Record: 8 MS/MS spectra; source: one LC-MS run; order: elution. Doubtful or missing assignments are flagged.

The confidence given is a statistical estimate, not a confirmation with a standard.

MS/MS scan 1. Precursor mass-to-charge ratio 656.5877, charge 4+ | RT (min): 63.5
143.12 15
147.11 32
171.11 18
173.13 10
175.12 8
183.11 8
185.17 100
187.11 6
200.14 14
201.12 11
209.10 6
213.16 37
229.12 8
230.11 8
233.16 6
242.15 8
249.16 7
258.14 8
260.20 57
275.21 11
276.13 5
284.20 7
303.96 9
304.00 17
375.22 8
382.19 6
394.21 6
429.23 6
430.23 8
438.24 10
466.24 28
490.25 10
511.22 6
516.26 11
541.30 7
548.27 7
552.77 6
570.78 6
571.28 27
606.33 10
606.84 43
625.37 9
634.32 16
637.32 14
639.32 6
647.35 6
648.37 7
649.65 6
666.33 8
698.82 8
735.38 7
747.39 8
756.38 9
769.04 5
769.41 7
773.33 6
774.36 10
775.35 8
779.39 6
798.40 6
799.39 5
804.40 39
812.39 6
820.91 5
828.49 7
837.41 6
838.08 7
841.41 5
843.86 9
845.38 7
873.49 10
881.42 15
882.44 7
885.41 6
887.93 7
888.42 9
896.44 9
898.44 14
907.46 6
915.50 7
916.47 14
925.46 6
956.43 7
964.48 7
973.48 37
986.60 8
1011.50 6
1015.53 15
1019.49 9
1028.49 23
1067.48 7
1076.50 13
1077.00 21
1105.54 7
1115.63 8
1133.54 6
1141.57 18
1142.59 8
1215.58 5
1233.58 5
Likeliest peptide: LVSGIAHPGPAAGVYETTQHFN(+0.98)DIK
Reliability: 98%
PTMs: deamidation on N22
Matched intensity: 38%
Bond coverage: 15 of 24
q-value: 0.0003
Protein match: Lectin, mannose binding 1 (LMAN1, F1ME46)
Position in protein: 474-498
Matched peaks: {"147.11": "y1", "185.17": "a2", "213.16": "b2", "242.15": "internal GIA", "258.14": "internal SGI", "260.20": "y2", "375.22": "y3", "394.21": "internal PGPAA", "490.25": "y4", "552.77": "y9++", "637.32": "y5", "698.82": "y11++", "756.38": "y21+++", "804.40": "y23+++", "812.39": "y14++", "837.41": "y24+++", "885.41": "y7-NH3", "887.93": "y16-NH3++", "888.42": "y16-NH3++ M+1", "896.44": "y16++", "916.47": "b19-H2O++", "925.46": "b19++", "964.48": "y18-H2O++", "973.48": "y18++", "1215.58": "y10-H2O", "1233.58": "y10"}

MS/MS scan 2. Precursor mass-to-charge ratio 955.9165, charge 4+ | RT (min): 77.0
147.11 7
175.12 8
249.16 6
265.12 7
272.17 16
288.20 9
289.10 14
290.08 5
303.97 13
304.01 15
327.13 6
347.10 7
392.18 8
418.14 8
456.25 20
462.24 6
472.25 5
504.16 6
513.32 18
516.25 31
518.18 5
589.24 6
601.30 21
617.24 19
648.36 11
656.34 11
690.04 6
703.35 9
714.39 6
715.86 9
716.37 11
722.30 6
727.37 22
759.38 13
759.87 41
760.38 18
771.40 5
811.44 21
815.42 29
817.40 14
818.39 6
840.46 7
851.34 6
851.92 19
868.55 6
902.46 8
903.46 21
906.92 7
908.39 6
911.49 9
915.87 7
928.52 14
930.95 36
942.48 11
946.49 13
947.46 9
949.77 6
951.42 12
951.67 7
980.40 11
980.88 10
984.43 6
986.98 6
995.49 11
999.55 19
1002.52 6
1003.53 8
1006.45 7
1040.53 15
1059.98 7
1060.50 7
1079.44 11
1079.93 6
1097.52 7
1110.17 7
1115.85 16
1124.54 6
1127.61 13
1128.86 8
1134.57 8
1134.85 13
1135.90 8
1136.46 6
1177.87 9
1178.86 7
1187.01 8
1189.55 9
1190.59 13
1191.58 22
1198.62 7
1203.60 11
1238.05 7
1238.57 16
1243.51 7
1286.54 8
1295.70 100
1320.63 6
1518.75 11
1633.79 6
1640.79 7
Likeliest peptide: AGC(+57.02)EGPEEQEREAEEEEGTGSQGGLYEAIAGHWTR with an M+1 precursor
Reliability: 99%
PTMs: carbamidomethylation on C3
Matched intensity: 31%
Bond coverage: 20 of 34
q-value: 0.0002
Protein match: procollagen-proline 3-dioxygenase (P3H3, A0AAA9T1J2)
Position in protein: 247-281
Matched peaks: {"175.12": "y1", "289.10": "b3", "347.10": "internal GC(+57.02)E", "418.14": "b4", "456.25": "y8++", "462.24": "y3", "656.34": "y5", "715.86": "y13++", "716.37": "y13++ M+1", "722.30": "b13++", "727.37": "y6", "771.40": "y14-NH3++", "840.46": "y7", "851.34": "b15++", "851.92": "y16++", "902.46": "y17++", "911.49": "y8", "915.87": "b16++", "930.95": "y18++", "951.42": "precursor-NH3++++", "951.67": "precursor-NH3++++ M+1", "980.40": "b17++", "986.98": "y19-NH3++", "995.49": "y19++", "1040.53": "y9", "1059.98": "y20++", "1079.44": "b20-NH3++", "1115.85": "y30+++", "1124.54": "y21++", "1134.85": "y31+++", "1177.87": "y32+++", "1203.60": "y10", "1243.51": "b11"}

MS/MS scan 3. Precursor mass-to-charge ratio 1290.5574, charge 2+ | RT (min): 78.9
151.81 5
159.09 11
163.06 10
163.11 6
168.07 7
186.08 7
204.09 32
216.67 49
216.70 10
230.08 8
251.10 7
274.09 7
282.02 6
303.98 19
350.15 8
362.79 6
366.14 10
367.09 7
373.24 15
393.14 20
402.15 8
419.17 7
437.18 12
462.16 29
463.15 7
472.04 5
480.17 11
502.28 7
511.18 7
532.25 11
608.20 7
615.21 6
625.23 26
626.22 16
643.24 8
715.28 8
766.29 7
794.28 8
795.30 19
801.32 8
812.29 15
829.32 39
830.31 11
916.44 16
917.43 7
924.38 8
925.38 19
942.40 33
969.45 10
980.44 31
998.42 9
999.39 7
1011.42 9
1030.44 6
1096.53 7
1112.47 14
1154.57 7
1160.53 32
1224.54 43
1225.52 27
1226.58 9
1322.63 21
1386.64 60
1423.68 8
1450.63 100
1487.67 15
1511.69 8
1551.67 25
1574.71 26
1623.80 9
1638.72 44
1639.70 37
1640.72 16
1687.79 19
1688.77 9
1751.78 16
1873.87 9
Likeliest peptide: NDYSYWLSTPEPM(+15.99)PM(+15.99)SM(+15.99)EP(+15.99)LK
Reliability: 40%
Alternative assignments: NDYSYWLSTPEP(+15.99)MPM(+15.99)SM(+15.99)EP(+15.99)LK 15%; NDYSYWLSTPEPM(+15.99)P(+15.99)MSM(+15.99)EP(+15.99)LK 10%; NDYSYWLSTPEPM(+15.99)P(+15.99)M(+15.99)SMEP(+15.99)LK 5%; none of these 30%
Matched peaks for the first candidate: {"159.09": "immonium W", "230.08": "b2", "251.10": "internal YS", "350.15": "internal YW", "373.24": "y3", "393.14": "b3", "419.17": "internal SYW-H2O", "437.18": "internal SYW", "462.16": "b4-H2O", "463.15": "b4-NH3", "480.17": "b4", "502.28": "y4", "625.23": "b5-H2O", "643.24": "b5", "715.28": "internal PEPM(+15.99)PM(+15.99)", "801.32": "a6", "812.29": "b6-NH3", "829.32": "b6", "916.44": "y8-CH4SO", "924.38": "b7-H2O", "925.38": "b7-NH3", "942.40": "b7", "969.45": "y16++", "980.44": "y8", "1011.42": "b8-H2O", "1112.47": "b9-H2O", "1160.53": "y10-CH4SO", "1224.54": "y10", "1386.64": "y12-CH4SO", "1450.63": "y12", "1487.67": "y13-CH4SO", "1551.67": "y13", "1574.71": "y14-CH4SO", "1638.72": "y14", "1687.79": "y15-CH4SO", "1751.78": "y15", "1873.87": "y16-CH4SO"}

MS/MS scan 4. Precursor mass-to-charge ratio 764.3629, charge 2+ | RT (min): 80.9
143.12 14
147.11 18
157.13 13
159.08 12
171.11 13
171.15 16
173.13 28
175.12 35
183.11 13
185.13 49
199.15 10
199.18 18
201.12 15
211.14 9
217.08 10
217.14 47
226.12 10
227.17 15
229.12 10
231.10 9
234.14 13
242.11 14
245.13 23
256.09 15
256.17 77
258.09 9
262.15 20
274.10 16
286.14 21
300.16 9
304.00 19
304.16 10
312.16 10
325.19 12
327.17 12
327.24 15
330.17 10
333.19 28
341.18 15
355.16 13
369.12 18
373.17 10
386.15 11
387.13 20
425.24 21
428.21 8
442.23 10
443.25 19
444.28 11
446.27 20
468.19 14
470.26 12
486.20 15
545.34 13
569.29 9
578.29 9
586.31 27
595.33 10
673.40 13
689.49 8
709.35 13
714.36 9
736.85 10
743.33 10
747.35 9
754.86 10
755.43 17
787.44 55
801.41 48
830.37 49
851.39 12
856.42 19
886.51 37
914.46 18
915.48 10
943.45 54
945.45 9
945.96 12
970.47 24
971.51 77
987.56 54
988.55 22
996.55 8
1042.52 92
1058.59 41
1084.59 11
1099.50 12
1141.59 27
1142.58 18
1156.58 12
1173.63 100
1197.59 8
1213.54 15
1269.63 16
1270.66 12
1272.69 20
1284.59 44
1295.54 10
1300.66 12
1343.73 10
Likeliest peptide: C(+57.02)PQ(+0.98)VVISFYEER
Reliability: 98%
PTMs: carbamidomethylation on C1 and deamidation on Q3
Matched intensity: 17%
Bond coverage: 8 of 11
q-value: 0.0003
Matched peaks: {"175.12": "y1", "258.09": "b2", "304.16": "y2", "369.12": "b3-H2O", "387.13": "b3", "468.19": "b4-H2O", "486.20": "b4", "743.33": "y5", "830.37": "y6", "943.45": "y7", "1042.52": "y8", "1141.59": "y9"}

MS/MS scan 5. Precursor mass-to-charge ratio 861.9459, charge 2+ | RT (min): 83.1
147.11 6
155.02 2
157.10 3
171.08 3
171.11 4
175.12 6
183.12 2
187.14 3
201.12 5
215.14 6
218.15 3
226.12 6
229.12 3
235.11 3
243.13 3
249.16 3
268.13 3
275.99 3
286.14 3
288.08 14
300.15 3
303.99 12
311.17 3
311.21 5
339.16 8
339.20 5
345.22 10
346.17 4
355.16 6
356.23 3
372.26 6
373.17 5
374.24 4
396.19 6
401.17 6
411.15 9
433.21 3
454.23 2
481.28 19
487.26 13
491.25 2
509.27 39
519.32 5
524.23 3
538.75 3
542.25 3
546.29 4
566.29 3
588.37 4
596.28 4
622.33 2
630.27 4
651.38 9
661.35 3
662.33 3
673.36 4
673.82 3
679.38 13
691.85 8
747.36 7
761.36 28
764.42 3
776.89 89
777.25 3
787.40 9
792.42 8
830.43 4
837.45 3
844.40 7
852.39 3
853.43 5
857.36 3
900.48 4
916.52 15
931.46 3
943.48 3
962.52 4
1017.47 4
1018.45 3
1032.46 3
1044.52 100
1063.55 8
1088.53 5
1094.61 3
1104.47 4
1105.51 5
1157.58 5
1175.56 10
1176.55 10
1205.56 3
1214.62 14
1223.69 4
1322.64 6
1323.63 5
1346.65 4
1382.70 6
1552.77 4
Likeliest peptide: GLP(+15.99)GPAGLP(+15.99)GIP(+15.99)GMDGIR
Reliability: 55%
Alternative assignments: GLP(+15.99)GPAGLP(+15.99)GIPGM(+15.99)DGIR 20%; none of these 25%
Matched peaks for the first candidate: {"171.08": "internal P(+15.99)G", "171.11": "b2", "175.12": "y1", "226.12": "internal GPA", "268.13": "internal P(+15.99)GP", "286.14": "internal DGI", "339.16": "internal P(+15.99)GPA", "339.20": "internal PAGL", "345.22": "y3", "396.19": "internal P(+15.99)GPAG", "454.23": "internal P(+15.99)GIP(+15.99)G", "481.28": "a6", "509.27": "b6", "566.29": "b7", "651.38": "a8", "679.38": "b8", "691.85": "y14++", "761.36": "y7", "776.89": "y16++", "792.42": "b9", "853.43": "precursor-NH3++", "931.46": "y9", "962.52": "b11", "1044.52": "y10", "1157.58": "y11", "1214.62": "y12", "1382.70": "y14", "1552.77": "y16"}

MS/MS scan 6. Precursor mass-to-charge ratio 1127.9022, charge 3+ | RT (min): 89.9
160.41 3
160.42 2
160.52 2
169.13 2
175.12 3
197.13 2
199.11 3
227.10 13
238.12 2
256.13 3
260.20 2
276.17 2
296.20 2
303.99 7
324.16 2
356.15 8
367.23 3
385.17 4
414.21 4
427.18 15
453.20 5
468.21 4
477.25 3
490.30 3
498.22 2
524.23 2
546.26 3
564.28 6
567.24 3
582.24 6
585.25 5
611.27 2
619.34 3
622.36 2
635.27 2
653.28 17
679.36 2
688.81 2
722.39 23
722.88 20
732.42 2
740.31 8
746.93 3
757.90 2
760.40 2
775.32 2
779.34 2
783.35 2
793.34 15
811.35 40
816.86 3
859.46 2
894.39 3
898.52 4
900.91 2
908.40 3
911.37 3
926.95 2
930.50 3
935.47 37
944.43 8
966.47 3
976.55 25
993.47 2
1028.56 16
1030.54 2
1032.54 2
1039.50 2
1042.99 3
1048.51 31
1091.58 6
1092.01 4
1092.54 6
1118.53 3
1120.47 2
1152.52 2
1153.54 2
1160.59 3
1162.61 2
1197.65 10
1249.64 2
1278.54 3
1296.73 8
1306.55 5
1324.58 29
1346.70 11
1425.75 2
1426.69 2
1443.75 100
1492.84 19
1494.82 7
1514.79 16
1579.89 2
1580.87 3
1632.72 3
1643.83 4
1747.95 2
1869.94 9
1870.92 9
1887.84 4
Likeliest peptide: EAGRPPAASEGEGDPPGGPASPVVAPMPLAEVELK with an M+2 precursor
Reliability: 90%
PTMs: none
Matched intensity: 20%
Bond coverage: 12 of 34
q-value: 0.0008
Protein match: GRIP1 associated protein 1 (GRIPAP1, A0A3Q1N3E6)
Position in protein: 202-236
Matched peaks: {"260.20": "y2", "414.21": "b4", "679.36": "b7", "746.93": "y14++", "779.34": "b17-H2O++", "816.86": "b18++", "898.52": "y8", "900.91": "b20++", "944.43": "b21++", "966.47": "b10", "1028.56": "y21++", "1092.01": "b24++", "1118.53": "b25-H2O++", "1152.52": "b12", "1197.65": "y11", "1296.73": "y12", "1306.55": "b14-H2O", "1324.58": "b14", "1426.69": "y30-NH3++", "1492.84": "y14", "1579.89": "y15", "1632.72": "b18", "1747.95": "y17", "1887.84": "b21"}

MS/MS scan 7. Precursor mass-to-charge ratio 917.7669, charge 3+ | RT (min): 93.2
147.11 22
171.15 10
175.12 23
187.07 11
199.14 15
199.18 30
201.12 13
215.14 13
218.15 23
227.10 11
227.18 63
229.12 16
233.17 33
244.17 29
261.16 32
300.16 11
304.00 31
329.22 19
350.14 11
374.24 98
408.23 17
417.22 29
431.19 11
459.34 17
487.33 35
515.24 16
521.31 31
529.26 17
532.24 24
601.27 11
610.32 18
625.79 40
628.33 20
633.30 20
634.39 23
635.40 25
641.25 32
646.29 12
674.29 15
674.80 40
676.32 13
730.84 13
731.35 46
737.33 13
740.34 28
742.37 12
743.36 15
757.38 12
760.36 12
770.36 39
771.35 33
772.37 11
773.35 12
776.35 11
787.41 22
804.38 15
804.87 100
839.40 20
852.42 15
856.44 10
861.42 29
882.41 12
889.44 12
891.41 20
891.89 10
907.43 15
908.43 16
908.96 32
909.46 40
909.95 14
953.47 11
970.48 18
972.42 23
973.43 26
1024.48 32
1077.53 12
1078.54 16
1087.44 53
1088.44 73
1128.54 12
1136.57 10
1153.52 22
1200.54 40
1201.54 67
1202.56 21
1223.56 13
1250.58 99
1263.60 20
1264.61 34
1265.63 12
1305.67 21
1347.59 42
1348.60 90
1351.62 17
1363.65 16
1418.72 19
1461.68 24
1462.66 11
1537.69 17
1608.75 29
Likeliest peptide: no reliable match

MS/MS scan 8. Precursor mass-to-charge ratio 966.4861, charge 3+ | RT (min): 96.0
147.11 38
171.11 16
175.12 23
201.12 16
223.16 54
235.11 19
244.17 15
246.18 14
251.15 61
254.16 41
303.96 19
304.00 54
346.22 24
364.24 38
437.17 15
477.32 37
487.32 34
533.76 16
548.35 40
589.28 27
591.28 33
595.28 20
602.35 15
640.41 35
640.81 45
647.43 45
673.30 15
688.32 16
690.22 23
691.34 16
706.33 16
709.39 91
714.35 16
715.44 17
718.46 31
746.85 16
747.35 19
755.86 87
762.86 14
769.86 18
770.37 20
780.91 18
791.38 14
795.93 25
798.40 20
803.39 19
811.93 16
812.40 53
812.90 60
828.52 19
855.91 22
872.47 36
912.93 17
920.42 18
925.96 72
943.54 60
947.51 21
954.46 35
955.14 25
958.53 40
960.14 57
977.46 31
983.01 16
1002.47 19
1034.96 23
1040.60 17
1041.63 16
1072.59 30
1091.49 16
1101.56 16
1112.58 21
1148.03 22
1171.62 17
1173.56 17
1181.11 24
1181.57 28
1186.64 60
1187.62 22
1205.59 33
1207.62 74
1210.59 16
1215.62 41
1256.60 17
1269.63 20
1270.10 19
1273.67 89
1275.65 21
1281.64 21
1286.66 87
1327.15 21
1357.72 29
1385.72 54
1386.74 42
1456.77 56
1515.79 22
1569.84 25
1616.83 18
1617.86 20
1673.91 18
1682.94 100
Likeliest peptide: PRPEDKDDLDVTELSNEDLLDQLVK with an M+1 precursor
Reliability: 90%
PTMs: none
Matched intensity: 35%
Bond coverage: 17 of 24
Matched peaks: {"147.11": "y1", "244.17": "y4++", "246.18": "y2", "254.16": "b2", "487.32": "y4", "533.76": "b9++", "591.28": "b10++", "595.28": "b5", "602.35": "y5", "640.81": "b11++", "691.34": "b12++", "715.44": "y6", "746.85": "b13-H2O++", "747.35": "b13-NH3++", "755.86": "b13++", "803.39": "b14-H2O++", "812.40": "b14++", "812.90": "b14++ M+1", "828.52": "y7", "855.91": "b15++", "912.93": "b16++", "943.54": "y8", "960.14": "precursor-H2O+++", "977.46": "b17++", "1034.96": "b18++", "1072.59": "y9", "1091.49": "b19++", "1186.64": "y10", "1205.59": "b21++", "1273.67": "y11", "1386.74": "y12", "1515.79": "y13", "1616.83": "y14"}

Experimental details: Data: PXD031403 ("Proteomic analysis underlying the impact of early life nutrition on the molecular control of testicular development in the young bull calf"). Species of origin: Bos taurus. Recorded for this sample: material: testes parenchyma. The sample was digested using trypsin. Instrument and fragmentation method: Q Exactive, HCD.